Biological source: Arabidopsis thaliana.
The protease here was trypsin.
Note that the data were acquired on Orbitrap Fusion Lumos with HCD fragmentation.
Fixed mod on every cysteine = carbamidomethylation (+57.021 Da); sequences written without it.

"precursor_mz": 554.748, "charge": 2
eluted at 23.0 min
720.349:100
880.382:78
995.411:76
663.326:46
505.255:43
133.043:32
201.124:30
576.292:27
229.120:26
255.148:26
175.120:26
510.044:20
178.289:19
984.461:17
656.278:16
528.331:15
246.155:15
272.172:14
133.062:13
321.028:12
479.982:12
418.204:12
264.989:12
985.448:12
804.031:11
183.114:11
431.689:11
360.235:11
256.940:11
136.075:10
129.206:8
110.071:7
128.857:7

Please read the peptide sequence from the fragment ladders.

The neutral mass calculated from the precursor m/z 554.748 and charge 2+ is 1107.481 Da.

y ladder as read from the C-terminus, with water plus a proton (19.018) as the base:
y1 175.120: +156.102 = R
y2 246.155: +71.035 = A
y4 505.255: +259.100 = a gap (could be C(+57.02) + V, or M + Q, in either order)
y5 576.292: +71.037 = A
y6 663.326: +87.034 = S
y7 720.349: +57.023 = G
y8 880.382: +160.033 = C(+57.02)
y9 995.411: +115.029 = D
Remaining mass between the last y ion and MH+: 113.08 = L/I

So far the sequence reads LDCGSA<gap 259.100>AR, with masses in place of the unread parts. L is written for L/I.

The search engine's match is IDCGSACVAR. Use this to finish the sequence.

- C(cam)V: calculated 259.099, observed 259.100
Whole peptide: calculated 1107.480 Da, measured 1107.481.

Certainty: firm
Ions assigned: y1 +R = 175.120, y2 +A = 246.155, y4 +CV = 505.255, y5 +A = 576.292, y6 +S = 663.326, y7 +G = 720.349, y8 +C = 880.382, y9 +D = 995.411, b2 +ID = 229.120, y8-H2O 2+ = 431.689, a2 = 201.124, immonium C(cam) = 133.043